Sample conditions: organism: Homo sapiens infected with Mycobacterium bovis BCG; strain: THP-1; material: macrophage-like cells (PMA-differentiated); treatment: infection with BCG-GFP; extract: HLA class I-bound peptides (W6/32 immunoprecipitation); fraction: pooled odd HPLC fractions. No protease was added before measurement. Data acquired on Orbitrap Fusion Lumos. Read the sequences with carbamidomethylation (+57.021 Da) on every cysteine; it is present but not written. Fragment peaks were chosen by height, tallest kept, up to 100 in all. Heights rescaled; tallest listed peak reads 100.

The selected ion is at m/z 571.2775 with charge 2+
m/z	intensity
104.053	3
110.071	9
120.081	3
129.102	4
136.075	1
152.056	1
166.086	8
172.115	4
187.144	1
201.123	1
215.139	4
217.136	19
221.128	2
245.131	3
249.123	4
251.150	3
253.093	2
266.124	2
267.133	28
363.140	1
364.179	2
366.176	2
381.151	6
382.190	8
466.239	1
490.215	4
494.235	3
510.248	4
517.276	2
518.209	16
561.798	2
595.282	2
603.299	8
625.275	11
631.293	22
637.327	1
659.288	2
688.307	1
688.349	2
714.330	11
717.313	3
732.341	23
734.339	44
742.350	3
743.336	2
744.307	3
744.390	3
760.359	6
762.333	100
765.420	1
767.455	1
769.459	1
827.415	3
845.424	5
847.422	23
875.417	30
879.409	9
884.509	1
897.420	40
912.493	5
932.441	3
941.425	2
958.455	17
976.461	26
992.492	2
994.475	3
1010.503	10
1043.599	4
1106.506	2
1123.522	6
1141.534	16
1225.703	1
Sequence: MLHQDHITF 0.99
Calculated monoisotopic mass: 1140.5386 Da; Precursor mass error: +1.6 ppm; Matched intensity: 74%; Bonds covered: 8 of 8; Order not shown by the fragments: none
Fragment assignments:
104.053  imm M
110.071  imm H
120.081  imm F
166.086  y1
187.144  int IT-CO
215.139  int IT
217.136  a2
245.131  b2
249.123  y2-H2O
251.150  int LH
253.093  int DH
266.124  int HQ
267.133  y2
364.179  b3-H2O
366.176  int DHI
381.151  int HQD
382.190  b3
494.235  int LHQD
510.248  b4
517.276  y4
518.209  int HQDH
625.275  b5
734.339  a6
742.350  y6-H2O
743.336  y6-NH3
760.359  y6
762.333  b6
847.422  a7
875.417  b7
879.409  y7-H2O
897.420  y7
958.455  b8-H2O
976.461  b8
992.492  y8-H2O
1010.503  y8